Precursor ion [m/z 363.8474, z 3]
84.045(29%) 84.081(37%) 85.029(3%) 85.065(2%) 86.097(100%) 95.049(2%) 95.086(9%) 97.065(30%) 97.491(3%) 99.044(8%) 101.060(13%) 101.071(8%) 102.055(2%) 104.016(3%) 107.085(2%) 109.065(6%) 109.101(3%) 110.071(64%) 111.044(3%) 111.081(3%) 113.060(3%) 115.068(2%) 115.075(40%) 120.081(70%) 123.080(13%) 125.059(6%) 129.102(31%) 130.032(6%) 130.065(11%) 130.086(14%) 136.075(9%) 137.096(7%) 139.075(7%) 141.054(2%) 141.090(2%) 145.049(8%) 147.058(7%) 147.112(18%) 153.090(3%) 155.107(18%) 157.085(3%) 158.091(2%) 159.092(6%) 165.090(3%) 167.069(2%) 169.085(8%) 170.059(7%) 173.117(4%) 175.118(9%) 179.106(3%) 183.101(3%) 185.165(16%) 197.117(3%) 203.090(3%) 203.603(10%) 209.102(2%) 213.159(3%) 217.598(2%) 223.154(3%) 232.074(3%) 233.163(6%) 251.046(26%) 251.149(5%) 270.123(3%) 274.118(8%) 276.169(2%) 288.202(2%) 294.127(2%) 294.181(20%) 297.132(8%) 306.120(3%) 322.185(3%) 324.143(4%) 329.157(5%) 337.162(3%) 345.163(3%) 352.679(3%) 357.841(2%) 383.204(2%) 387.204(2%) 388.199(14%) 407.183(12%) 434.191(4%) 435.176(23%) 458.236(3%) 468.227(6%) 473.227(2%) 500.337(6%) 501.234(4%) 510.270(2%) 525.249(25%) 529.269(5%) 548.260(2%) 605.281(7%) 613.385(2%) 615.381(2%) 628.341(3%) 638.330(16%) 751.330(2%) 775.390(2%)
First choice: QWHLGC[+71.0371]FK
Assignment confidence: 90%
Mods: propionamide on C6
Theoretical neutral mass: 1088.5226 Da
Precursor mass error: -2.0 ppm
Share of listed intensity explained: 55%
Bonds covered: 6 of 7
Residues the ladder does not order: Q1-W2
Ion assignments: 147.112 (y1), 294.181 (y2), 468.227 (y3), 525.249 (y4), 638.330 (y5), 775.390 (y6), 388.199 (y6 2+), 129.102 (y1-H2O), 130.086 (y1-NH3), 276.169 (y2-H2O), 297.132 (b2-H2O), 434.191 (b3-H2O), 435.176 (b3-NH3), 217.598 (b3-H2O 2+), 548.260 (b4-NH3), 605.281 (b5-NH3), 101.071 (a1), 357.841 (parent-H2O 3+), 223.154 (int(HL-CO)), 232.074 (int(GC[+71.0371])), 251.149 (int(HL)), 324.143 (int(WH)), 84.045 (Q-NH3 immonium), 84.081 (K-NH3 immonium), 86.097 (L/I immonium), 110.071 (H immonium), 120.081 (F immonium), 159.092 (W immonium)

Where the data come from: Organism: Mus musculus. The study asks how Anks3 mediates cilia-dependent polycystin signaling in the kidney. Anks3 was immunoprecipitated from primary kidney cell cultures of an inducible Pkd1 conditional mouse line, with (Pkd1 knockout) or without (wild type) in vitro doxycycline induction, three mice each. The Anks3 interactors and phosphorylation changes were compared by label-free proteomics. Sample conditions: strain: Pkd1 flox/flox; Pax8rtTA; TetOCre; material: primary kidney cell culture; extract: anti-Anks3 immunoprecipitate, 75 kDa gel band. For digestion, trypsin was used. Data acquired on Q Exactive Plus.